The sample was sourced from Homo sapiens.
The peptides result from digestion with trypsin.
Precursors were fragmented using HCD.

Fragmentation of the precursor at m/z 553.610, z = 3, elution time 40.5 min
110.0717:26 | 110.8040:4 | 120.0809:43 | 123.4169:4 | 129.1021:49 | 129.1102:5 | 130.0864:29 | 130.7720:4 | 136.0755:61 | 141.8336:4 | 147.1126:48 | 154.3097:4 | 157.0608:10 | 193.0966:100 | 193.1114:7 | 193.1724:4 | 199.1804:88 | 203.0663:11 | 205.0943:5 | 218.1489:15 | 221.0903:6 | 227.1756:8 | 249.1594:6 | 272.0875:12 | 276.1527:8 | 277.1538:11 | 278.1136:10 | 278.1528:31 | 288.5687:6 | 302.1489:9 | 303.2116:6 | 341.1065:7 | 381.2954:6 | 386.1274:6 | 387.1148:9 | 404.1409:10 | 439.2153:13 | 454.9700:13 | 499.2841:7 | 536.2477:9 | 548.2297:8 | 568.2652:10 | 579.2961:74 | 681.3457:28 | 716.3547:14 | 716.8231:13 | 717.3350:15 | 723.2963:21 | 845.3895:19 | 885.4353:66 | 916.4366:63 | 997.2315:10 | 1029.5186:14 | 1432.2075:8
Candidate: LLN[Deamidated]SSNIAEHPGFMK [0.55]; LLNSSN[Deamidated]IAEHPGFMK [0.40]
Source protein: CCR4-NOT transcription complex subunit 10 (CNOT10, Q9H9A5)
Organism: Homo sapiens
Neutral mass: 1657.808 Da
Ion assignments, taking the likeliest candidate:
  147.1126 y1 +K
  278.1528 y2 +M
  579.2961 y5 +PGF
  716.3547 y6 +H
  845.3895 y7 +E
  916.4366 y8 +A
  1029.5186 y9 +I
  716.8231 y13^2
  227.1756 b2 +LL
  129.1021 y1-18
  130.0864 y1-17
  199.1804 a2
  203.0663 internal-N[Deamidated]S
  302.1489 internal-PGF
  404.1409 internal-N[Deamidated]SSN
  110.0717 H immonium
  120.0809 F immonium